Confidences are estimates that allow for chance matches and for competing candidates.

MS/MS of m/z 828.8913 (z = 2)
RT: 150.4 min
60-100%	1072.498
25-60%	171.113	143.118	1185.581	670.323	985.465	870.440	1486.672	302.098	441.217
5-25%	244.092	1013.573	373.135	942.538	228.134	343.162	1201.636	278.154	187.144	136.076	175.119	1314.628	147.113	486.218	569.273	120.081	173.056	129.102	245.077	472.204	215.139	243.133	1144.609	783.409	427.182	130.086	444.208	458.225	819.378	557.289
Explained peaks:
147.113 → y1+ +K
278.154 → y2+ +M
441.217 → y3+ +Y
569.273 → y4+ +Q
670.323 → y5+ +T
783.409 → y6+ +I
870.440 → y7+ +S
985.465 → y8+ +D
1072.498 → y9+ +S
1185.581 → y10+ +L
1314.628 → y11+ +E
1486.672 → y13+ +GD
171.113 → b2+ +VA
228.134 → b3+ +G
343.162 → b4+ +D
472.204 → b5+ +E
129.102 → y1-H2O+
130.086 → y1-NH3+
143.118 → a2+
444.208 → a5+
173.056 → internal GD
187.144 → internal IT-CO
215.139 → internal IT
243.133 → internal EL
244.092 → internal AGD
245.077 → internal DE
302.098 → internal GDE
373.135 → internal AGDE
136.076 → imm(Y)
Possible identities:
1. VAGDELSDSITQYMK [99%]
PTMs: none
Molecular formula: C70H113N17O27S
Mass error: -1.9 ppm
Share of listed intensity explained: 82%
Bonds covered: 13 of 14
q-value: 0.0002

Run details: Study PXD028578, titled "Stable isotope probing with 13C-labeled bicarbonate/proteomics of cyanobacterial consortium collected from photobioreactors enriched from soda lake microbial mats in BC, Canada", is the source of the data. The sample was prepared from Phormidium sp. OSCR. Sample details: material: cell pellet; treatment: 13C-bicarbonate (2% 13C); setting: stirred photobioreactor, 16:8 h light:dark. Protein cleavage by trypsin. Setup: Q Exactive, HCD.